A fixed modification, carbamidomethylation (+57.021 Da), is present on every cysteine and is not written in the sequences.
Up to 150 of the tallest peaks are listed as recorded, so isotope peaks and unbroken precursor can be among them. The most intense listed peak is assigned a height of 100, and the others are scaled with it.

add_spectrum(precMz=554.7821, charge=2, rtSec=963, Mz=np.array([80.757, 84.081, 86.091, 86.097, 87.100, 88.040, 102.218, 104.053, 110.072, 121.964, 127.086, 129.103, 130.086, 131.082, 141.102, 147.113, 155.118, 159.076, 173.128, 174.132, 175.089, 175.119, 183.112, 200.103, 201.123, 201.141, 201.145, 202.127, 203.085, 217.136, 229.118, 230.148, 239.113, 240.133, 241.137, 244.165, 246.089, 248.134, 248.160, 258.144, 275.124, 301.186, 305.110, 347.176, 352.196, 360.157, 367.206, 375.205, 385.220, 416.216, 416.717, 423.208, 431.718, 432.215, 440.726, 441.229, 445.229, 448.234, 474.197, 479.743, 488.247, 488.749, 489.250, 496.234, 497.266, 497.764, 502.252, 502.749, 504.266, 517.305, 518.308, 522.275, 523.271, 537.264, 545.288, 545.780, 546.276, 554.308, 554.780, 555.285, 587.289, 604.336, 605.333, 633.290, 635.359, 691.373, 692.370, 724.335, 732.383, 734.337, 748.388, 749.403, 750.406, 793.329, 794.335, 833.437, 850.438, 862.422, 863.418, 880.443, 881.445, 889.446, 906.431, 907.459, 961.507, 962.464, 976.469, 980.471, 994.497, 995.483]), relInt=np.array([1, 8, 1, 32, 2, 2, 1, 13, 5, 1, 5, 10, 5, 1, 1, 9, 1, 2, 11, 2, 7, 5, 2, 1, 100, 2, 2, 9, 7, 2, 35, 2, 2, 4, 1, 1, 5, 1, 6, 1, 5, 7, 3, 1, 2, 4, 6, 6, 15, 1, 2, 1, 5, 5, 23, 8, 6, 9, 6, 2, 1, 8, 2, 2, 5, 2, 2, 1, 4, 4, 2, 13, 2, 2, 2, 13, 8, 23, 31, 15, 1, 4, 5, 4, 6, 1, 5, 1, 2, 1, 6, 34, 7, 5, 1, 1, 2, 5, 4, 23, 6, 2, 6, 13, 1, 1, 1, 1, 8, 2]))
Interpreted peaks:
mz,ion
147.113,y1
248.160,y2
385.220,y3
522.275,y4
635.359,y5
749.403,y6
375.205,y6 2+
880.443,y7
440.726,y7 2+
497.266,y8 2+
229.118,b2
360.157,b3
474.197,b4
587.289,b5
724.335,b6
962.464,b8
129.103,y1-H2O
130.086,y1-NH3
230.148,y2-H2O
367.206,y3-H2O
504.266,y4-H2O
732.383,y6-NH3
862.422,y7-H2O
431.718,y7-H2O 2+
488.749,y8-NH3 2+
88.040,a1
201.123,a2
545.780,precursor-H2O 2+
554.780,precursor 2+
239.113,int HT
246.089,int MN
275.124,int HH
496.234,int MNIH
502.252,int NIHH
84.081,immonium K-NH3
86.097,immonium L/I
104.053,immonium M
110.072,immonium H
87.100,immonium L/I 13C
202.127,a2 13C
441.229,y7 2+ 13C
489.250,y8-NH3 2+ 13C
497.764,y8 2+ 13C
555.285,precursor 2+ 13C
750.406,y6 13C
863.418,y7-H2O 13C
881.445,y7 13C
Best hit: DIMNIHHTK
Estimated probability: 0.99
Theoretical neutral mass: 1107.5495 Da
Error: +0.1 ppm
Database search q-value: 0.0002
Protein's organism: Psylliodes chrysocephalus
Order not shown by the fragments: none

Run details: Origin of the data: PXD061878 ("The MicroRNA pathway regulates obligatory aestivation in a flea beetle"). Material from Psylliodes chrysocephalus was analysed. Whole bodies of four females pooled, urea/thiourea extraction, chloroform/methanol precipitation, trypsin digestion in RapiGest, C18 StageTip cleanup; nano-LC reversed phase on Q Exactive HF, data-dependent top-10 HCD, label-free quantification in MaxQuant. Sample conditions: material: whole body, adult females (pool of 4). The enzyme used for digestion was trypsin. Fragment ions were generated by HCD.